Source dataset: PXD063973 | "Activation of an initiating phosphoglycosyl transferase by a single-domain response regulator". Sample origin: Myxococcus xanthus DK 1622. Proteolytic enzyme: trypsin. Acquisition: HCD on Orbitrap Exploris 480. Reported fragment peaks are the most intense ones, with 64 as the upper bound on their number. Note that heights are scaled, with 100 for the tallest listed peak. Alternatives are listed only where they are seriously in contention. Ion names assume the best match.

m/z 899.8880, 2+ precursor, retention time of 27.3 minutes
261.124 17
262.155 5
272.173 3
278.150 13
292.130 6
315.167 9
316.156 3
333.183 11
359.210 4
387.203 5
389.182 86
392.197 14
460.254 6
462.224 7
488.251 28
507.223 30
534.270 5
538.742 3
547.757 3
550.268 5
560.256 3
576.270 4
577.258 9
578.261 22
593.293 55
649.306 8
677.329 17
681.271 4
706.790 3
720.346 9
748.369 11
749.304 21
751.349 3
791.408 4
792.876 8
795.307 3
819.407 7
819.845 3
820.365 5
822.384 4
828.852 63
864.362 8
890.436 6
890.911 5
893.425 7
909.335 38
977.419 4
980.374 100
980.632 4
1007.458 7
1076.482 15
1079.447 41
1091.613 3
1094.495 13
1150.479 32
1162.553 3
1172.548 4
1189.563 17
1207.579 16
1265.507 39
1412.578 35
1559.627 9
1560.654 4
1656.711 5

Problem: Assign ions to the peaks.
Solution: y3-NH3 = 316.156, y3 = 333.183, a4 = 359.210, b4 = 387.203, internal PFF = 392.197, y4 = 462.224, internal PFFD = 507.223, b5 = 534.270, y5 = 577.258, internal PFFDA = 578.261, b6 = 649.306, internal PFFDAV = 677.329, y13^2 = 706.790, b7 = 720.346, y7 = 749.304, a8 = 791.408, b8 = 819.407, y15-H2O^2 = 819.845, y15^2 = 828.852, y16^2 = 864.362, b9 = 890.436, y8 = 909.335, y9 = 980.374, y10 = 1079.447, y11 = 1150.479, y12 = 1265.507, y13 = 1412.578, y14 = 1559.627, y15 = 1656.711

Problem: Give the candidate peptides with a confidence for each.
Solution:
* AAPFFDAVAC[Carbamidomethyl]GDDESAR 99%